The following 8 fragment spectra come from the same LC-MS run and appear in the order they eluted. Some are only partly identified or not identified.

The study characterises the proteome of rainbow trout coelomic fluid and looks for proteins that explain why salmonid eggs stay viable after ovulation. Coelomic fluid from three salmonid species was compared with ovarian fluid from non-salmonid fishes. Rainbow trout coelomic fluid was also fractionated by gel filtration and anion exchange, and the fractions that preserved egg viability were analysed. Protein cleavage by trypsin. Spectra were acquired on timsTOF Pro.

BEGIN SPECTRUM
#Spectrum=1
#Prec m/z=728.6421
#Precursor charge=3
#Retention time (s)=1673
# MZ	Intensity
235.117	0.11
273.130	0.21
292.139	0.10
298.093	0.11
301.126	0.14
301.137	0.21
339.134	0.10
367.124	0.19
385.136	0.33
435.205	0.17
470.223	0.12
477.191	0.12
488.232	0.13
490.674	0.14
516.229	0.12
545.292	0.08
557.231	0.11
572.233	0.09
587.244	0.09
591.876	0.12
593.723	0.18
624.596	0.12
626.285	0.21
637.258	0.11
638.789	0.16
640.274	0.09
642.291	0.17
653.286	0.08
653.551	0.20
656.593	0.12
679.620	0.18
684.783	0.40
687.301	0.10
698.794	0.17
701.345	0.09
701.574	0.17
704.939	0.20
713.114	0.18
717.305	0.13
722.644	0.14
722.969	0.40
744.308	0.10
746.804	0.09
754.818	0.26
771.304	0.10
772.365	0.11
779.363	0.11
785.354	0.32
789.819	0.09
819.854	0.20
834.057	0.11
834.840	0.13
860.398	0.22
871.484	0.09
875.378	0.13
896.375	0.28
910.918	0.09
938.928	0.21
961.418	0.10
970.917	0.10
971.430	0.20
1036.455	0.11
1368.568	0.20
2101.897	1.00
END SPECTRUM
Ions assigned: 785.354 = y6, 1368.568 = y11, 684.783 = y11++, 834.840 = y13++ +YH, 516.229 = b5, 744.308 = y12-H2O++, 961.418 = y16-H2O++, 385.136 = b4-H2O, 771.304 = b13-H2O++, 488.232 = a5, 722.644 = parent-H2O+++, 722.969 = parent-NH3+++
Top candidate: EDGTIYHPHSDM(ox)C(cam)VTSYR - 0.60

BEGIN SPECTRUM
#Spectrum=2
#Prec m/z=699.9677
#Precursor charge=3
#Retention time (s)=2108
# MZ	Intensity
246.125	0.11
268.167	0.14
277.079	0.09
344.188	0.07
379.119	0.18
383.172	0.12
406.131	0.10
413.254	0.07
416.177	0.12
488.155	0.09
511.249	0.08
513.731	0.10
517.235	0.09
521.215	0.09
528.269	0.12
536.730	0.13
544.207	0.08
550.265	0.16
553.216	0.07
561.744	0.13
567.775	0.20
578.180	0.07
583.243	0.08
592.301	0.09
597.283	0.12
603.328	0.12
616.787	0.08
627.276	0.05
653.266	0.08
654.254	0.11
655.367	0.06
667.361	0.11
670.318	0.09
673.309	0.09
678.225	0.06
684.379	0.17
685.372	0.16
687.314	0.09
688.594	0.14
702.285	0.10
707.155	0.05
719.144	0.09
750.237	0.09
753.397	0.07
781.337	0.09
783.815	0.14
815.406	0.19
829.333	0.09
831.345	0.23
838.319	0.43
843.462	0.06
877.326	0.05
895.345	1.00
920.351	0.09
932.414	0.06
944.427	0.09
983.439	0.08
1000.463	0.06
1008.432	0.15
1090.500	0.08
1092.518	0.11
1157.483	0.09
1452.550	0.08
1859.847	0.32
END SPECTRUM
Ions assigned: 838.319 = y7, 895.345 = y8 +G, 1008.432 = y9 +L, 413.254 = b4, 528.269 = b5 +D, 684.379 = b7 +GV, 815.406 = b8 +M, 781.337 = b15++, 831.345 = y8-CH4SO, 877.326 = y8-H2O, 944.427 = y9-CH4SO, 511.249 = b5-NH3, 536.730 = b10-H2O++
Top candidate: KAVNDGVMDC(cam)LGGEDEM(ox)NK - 0.90
Mods: carbamidomethylation on C10 and oxidation on M17 | Chemical formula: C82H136N24O34S3 | Explained intensity: 35% | Cleavages seen: 8 of 18 | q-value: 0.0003 | Stretches of unproven order: K1-N4, G6-V7, D9-C10, G13-D15, E16-K19

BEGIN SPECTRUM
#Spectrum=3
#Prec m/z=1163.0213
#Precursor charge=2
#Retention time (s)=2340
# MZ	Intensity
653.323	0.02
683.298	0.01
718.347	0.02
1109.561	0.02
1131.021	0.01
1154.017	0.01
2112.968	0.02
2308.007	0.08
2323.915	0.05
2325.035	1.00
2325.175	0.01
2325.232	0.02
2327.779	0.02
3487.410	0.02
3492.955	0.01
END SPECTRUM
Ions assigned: 653.323 = y6, 1109.561 = y11, 2112.968 = y20, 683.298 = b6, 1131.021 = parent-CH4SO++, 1154.017 = parent-H2O++, 2325.035 = parent
Top candidate: DPNNELSM(ox)NGQLGQSASAGYQK - 0.60

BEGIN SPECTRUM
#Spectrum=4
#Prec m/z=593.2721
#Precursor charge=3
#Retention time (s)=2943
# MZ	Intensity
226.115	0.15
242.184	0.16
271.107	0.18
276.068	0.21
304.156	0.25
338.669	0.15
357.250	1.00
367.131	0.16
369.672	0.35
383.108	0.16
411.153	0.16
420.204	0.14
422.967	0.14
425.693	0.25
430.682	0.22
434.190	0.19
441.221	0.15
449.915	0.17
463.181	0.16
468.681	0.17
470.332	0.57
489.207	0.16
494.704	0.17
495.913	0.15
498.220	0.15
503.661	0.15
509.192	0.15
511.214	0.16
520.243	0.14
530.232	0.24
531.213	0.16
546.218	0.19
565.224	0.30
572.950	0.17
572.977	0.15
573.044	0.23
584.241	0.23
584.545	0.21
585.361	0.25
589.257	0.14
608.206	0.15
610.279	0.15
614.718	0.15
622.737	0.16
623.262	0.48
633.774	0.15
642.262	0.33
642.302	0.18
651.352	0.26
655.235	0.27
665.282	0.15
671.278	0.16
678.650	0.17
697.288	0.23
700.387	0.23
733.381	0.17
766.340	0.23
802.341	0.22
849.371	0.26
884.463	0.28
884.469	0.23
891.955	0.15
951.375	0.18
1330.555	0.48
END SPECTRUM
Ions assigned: 357.250 = y3 +PLK, 470.332 = y4 +I, 585.361 = y5 +D, 700.387 = y6 +D, 242.184 = y2-H2O, 884.469 = y8-CH4SO, 766.340 = b6-CH4SO
Top candidate: M(ox)EDKFYTM(ox)DDIPLK - 0.90
Mods: oxidation on M1 and oxidation on M8 | Chemical formula: C78H120N16O27S2 | Explained intensity: 19% | Cleavages seen: 4 of 13 | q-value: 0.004 | Stretches of unproven order: M1-M8, P12-K14

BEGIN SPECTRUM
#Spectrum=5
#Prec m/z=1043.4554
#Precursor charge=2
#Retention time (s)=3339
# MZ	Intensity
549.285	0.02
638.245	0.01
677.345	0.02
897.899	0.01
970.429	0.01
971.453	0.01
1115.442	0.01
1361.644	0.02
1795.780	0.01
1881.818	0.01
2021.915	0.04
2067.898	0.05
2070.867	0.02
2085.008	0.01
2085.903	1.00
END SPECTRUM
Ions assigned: 549.285 = y5, 677.345 = y6 +Q, 971.453 = y8 +M(ox)F, 1361.644 = y11 +SFR, 897.899 = y16++, 1881.818 = y17 +S, 638.245 = b7, 2085.903 = parent
Top candidate: FGSSGSDSSFRM(ox)FQSSVEK - 0.90
Mods: oxidation on M12 | Chemical formula: C88H132N24O33S | Explained intensity: 88% | Cleavages seen: 7 of 18 | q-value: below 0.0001 | Stretches of unproven order: F1-G2, S4-D7, S9-R11, M12-F13, S15-K19

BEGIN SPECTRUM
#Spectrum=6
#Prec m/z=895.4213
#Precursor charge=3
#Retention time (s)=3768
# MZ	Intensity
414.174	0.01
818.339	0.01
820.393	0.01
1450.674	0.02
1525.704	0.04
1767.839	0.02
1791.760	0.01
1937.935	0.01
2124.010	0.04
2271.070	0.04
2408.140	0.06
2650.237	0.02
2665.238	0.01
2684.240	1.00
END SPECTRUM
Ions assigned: 1525.704 = y14, 1767.839 = y16 +EI, 1937.935 = y18 +AV, 2124.010 = y20 +GE, 2271.070 = y21 +F, 2408.140 = y22 +H, 414.174 = b3 +FEH, 818.339 = b7, 1450.674 = b13, 2684.240 = parent
Top candidate: FEHFGEAVEIPHGPSSDATLEC(cam)VR - 0.90
Mods: carbamidomethylation on C22 | Chemical formula: C117H174N32O39S | Explained intensity: 96% | Cleavages seen: 8 of 23 | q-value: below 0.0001 | Stretches of unproven order: F1-E2, G5-E6, E9-I10, P11-G13, P14-R24

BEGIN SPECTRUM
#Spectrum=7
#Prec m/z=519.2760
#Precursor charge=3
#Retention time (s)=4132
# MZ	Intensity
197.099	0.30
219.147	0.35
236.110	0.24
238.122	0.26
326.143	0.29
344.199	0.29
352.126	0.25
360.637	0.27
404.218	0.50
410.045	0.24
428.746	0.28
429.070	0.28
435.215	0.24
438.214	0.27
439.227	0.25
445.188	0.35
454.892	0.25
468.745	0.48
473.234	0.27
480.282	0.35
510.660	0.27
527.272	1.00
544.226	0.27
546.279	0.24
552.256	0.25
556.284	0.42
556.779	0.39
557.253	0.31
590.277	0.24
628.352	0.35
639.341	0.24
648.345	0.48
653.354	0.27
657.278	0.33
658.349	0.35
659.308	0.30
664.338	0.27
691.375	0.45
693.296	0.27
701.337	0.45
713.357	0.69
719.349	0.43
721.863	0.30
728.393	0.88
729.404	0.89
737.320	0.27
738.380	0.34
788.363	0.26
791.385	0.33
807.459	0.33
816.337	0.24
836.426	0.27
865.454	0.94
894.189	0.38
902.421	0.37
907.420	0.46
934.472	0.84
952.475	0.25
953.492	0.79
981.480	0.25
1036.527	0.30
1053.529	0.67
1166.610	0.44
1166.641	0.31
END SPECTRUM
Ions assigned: 480.282 = y4, 728.393 = y6 +TF, 865.454 = y7 +H, 952.475 = y8 +S, 1053.529 = y9 +T, 527.272 = y9++, 1166.610 = y10 +L, 721.863 = y12++ +EF, 691.375 = b6, 934.472 = y8-H2O, 648.345 = y11-H2O++, 713.357 = y12-NH3++, 326.143 = int TSH, 439.227 = int LTSH
Top candidate: LEFLTSHTFYGLK - 0.99
Mods: none | Chemical formula: C75H110N16O20 | Explained intensity: 32% | Cleavages seen: 7 of 12 | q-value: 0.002 | Stretches of unproven order: E2-F3, T8-F9, Y10-K13

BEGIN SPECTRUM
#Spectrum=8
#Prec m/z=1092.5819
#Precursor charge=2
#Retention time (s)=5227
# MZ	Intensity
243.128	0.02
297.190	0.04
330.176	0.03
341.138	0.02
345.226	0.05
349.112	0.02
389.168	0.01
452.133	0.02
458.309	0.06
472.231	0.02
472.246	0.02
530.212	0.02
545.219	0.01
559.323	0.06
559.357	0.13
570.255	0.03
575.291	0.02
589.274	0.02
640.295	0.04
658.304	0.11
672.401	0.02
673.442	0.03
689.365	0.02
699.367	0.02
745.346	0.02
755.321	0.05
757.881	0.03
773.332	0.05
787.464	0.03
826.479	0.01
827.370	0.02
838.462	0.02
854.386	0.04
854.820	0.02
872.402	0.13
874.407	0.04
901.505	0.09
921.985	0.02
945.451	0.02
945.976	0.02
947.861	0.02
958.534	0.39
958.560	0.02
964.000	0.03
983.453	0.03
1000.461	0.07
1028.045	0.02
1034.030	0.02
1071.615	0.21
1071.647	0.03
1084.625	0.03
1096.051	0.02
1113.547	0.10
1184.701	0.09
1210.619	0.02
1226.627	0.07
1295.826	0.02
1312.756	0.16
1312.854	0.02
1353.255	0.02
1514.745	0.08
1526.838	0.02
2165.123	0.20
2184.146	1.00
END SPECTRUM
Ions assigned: 345.226 = y3 +VAR, 458.309 = y4 +L, 559.357 = y5 +T, 787.464 = y7 +DI, 901.505 = y8 +N, 958.534 = y9 +G, 1071.615 = y10 +I, 1184.701 = y11 +I, 1312.756 = y12 +Q, 1526.838 = y14 +DV, 472.246 = b5, 658.304 = b7 +DA, 773.332 = b8 +D, 872.402 = b9 +V, 1000.461 = b10 +Q, 1113.547 = b11 +I, 1226.627 = b12 +I, 640.295 = b7-H2O, 755.321 = b8-H2O, 854.386 = b9-H2O, 2184.146 = parent
Top candidate: GTAIEDADVQIIGNDITLVAR - 0.99
Mods: none | Chemical formula: C93H158N26O34 | Explained intensity: 71% | Cleavages seen: 12 of 20 | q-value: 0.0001 | Stretches of unproven order: G1-E5, D6-A7, D15-I16, V19-R21